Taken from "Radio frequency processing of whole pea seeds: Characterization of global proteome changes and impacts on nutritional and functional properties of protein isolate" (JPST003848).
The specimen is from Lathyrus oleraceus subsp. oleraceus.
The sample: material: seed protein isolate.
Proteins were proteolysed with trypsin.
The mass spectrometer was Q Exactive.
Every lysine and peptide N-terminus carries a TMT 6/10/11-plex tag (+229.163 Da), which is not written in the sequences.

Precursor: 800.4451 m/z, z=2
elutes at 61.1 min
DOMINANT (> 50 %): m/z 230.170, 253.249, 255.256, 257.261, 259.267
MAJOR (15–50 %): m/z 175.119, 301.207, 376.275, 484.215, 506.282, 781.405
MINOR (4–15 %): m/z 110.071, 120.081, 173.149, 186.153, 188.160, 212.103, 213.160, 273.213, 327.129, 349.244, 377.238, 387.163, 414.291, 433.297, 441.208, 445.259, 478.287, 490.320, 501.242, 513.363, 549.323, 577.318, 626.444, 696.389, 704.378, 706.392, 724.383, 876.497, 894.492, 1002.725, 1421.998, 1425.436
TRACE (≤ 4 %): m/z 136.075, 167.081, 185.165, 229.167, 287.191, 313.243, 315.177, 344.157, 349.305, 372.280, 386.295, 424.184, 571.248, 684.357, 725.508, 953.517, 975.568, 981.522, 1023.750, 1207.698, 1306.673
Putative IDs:
* FEAFGLSENK	firm, 99%
Molecular formula: C68[13C]8H116N14[15N]2O21
Calculated mass: 1598.8710 Da
Explained intensity: 28%
Bond coverage: 9 of 9
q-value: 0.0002
Observed mass: 1598.876 Da
Order taken from the database: none
Fragment annotation:
  120.081 imm. F
  230.170 intact tag
  349.244 a_1
  376.275 y_1
  377.238 b_1
  478.287 a_2
  490.320 y_2
  506.282 b_2
  549.323 a_3
  577.318 b_3
  696.389 a_4
  706.392 y_4
  724.383 b_4
  781.405 b_5
  876.497 y_6
  894.492 b_6
  981.522 b_7